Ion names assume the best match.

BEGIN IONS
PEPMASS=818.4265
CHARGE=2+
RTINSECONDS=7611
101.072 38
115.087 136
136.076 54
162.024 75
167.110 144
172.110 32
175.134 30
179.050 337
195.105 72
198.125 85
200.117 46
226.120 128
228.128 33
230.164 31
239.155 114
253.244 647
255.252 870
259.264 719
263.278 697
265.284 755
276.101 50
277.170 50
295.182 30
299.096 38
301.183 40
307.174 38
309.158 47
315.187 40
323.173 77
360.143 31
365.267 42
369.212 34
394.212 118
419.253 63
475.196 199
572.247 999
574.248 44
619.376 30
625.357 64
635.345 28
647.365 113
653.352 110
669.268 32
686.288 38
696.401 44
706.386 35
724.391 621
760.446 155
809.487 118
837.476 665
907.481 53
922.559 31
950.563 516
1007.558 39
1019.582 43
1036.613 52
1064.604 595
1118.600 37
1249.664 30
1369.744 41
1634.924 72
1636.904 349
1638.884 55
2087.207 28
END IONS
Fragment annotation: 101.072 (imm. Q) | 179.050 (y1+) | 419.253 (b1+) | 475.196 (y4+) | 572.247 (y5+) | 625.357 (a3+) | 635.345 (b3-H2O+) | 653.352 (b3+) | 669.268 (y6-NH3+) | 686.288 (y6+) | 696.401 (a4+) | 706.386 (b4-H2O+) | 724.391 (b4+) | 837.476 (b5+) | 922.559 (a6+) | 950.563 (b6+) | 1036.613 (a7+) | 1064.604 (b7+) | 1369.744 (b10-NH3+)
Top hit: [+304.2071]-NFSAIINPPQAC[+57.0215] (99%)
Molecular formula: C66[13C]7H115N17[15N]2O21S; Calculated mass: 1634.8411 Da; Precursor error: -1.6 ppm; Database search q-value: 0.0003; Taxon: Cricetulus griseus; Precursor neutral mass: 1634.838 Da

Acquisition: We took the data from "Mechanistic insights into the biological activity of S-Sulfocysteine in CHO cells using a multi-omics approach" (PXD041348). Sample origin: Cricetulus griseus. Conditions of this sample: run type: fraction series; strain: CHO-K1 GS; material: cells; extract: tryptic peptides, high pH reversed-phase fraction; fraction: fraction 3. Digestion enzyme: trypsin. The data come from timsTOF Pro.